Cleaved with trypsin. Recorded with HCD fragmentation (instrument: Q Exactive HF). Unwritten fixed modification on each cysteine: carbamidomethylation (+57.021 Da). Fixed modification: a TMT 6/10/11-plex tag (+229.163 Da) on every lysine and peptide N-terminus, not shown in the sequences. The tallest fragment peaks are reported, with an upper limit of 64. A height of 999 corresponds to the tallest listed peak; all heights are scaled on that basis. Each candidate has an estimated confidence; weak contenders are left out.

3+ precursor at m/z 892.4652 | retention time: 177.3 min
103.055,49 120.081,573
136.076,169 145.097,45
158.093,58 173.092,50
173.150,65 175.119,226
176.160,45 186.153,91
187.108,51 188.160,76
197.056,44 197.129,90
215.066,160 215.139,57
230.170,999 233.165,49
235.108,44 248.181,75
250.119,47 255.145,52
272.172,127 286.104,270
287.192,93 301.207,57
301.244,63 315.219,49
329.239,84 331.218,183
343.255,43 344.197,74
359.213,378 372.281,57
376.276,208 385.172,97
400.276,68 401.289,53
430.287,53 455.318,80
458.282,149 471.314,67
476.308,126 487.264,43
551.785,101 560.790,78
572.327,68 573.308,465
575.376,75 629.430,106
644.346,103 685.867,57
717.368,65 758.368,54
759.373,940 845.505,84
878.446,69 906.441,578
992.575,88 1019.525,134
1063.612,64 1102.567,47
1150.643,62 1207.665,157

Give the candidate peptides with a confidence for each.
EVDADFITANYGSAFSEKPR [near certain]

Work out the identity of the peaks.
y1 (175.119); y2 (272.172); y3 (629.430); y3++ (315.219); y5 (845.505); y6 (992.575); y7 (1063.612); y8 (1150.643); y9 (1207.665); y10++ (685.867); b1 (359.213); b2 (458.282); b3 (573.308); b4 (644.346); b5 (759.373); b6 (906.441); b7 (1019.525); y1-NH3 (158.093); y2-NH3 (255.145); b8-H2O (1102.567); a1 (331.218); a2 (430.287); a6 (878.446); internal TA-CO (145.097); internal TA (173.092); internal IT-H2O (197.129); internal IT (215.139); internal FS (235.108); internal KP (455.318); imm. F (120.081); imm. Y (136.076); cleaved tag (230.170)

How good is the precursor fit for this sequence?
Error +3.5 ppm vs. calculated m/z 892.4621.

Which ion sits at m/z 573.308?
m/z 573.308: b3, the first 3 residues (EVD), charge 1+.

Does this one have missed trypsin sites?
No missed cleavages.